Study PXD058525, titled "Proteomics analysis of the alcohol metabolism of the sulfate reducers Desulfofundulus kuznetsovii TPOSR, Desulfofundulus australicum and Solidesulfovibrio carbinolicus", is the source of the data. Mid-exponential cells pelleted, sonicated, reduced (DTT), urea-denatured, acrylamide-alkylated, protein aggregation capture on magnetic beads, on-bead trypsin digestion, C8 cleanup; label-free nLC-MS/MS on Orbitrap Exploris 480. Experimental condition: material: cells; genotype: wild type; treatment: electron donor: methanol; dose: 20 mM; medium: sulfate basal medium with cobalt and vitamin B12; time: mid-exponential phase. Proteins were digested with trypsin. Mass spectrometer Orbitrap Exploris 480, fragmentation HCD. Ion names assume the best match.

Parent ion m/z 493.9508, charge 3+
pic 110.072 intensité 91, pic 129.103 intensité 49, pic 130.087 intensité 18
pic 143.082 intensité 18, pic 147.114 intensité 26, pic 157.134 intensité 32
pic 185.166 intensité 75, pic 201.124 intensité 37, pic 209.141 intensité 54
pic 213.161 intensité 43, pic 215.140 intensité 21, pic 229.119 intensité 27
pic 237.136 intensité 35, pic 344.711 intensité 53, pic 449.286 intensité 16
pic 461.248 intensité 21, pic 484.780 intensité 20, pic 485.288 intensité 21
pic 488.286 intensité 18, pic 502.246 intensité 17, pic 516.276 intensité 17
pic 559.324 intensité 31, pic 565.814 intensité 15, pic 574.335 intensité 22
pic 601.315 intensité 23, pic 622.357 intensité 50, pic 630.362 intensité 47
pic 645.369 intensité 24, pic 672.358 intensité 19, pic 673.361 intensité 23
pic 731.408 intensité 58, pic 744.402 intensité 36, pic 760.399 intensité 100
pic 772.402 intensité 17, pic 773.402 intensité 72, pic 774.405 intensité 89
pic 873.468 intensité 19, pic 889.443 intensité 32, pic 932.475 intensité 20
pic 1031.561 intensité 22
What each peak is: 147.114: y1 +K; 344.711: y6++; 932.475: y8 +ED; 1031.561: y9 +V; 516.276: y9++; 565.814: y10++ +V; 622.357: y11++ +L; 237.136: b2 +HV; 449.286: b4 +LV; 129.103: y1-H2O; 130.087: y1-NH3; 201.124: y2-NH3; 209.141: a2; 110.072: immonium H
Proposed sequence: HVLVVEDSRVQAK
Reliability: 0.99
Formula: C64H110N20O20 | Error: +6.8 ppm | Share of listed intensity explained: 35% | Bond coverage: 6 of 12 | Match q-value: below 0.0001 | Protein match: Two-component system response regulator (C3Y92_07975, A0A4P6HJ97) | Position in protein: 6-18 | Neutral mass: 1478.831 Da
Likely interfering peptide: VEDALNATR (2+), giving 229.119: b2; 461.248: y4; 574.335: y5; 645.369: y6; 760.399: y7; 889.443: y8